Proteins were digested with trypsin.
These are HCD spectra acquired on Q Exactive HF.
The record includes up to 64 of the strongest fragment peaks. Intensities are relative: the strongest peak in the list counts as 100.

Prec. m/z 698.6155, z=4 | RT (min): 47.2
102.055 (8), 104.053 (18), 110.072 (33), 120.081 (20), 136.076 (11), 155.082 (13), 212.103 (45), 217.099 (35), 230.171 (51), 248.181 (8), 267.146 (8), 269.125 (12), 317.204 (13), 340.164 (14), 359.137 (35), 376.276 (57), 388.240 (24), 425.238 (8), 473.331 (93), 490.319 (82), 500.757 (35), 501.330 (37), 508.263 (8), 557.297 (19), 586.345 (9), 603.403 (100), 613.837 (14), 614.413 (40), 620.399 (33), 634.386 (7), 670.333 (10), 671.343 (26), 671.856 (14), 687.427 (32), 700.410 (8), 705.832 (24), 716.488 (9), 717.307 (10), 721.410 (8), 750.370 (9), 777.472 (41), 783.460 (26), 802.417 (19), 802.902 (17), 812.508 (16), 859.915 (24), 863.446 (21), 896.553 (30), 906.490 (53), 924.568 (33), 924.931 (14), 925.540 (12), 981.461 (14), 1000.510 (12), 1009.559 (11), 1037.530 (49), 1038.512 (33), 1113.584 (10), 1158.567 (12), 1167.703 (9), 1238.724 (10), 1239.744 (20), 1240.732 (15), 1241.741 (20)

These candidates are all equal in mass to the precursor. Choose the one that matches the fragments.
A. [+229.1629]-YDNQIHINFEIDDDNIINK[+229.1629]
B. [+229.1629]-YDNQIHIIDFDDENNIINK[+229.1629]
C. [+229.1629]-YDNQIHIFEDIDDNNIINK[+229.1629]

Chosen: B ([+229.1629]-YDNQIHIIDFDDENNIINK[+229.1629]).

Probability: 0.99
What each peak is:
102.055 → imm E
110.072 → imm H
120.081 → imm F
136.076 → imm Y
230.171 → intact tag
376.276 → y1
490.319 → y2
500.757 → b6++
508.263 → b2
557.297 → b7++
603.403 → y3
613.837 → b8++
671.343 → b9++
716.488 → y4
750.370 → b4
859.915 → b12++
863.446 → b5
981.461 → b14++
1000.510 → b6
1113.584 → b7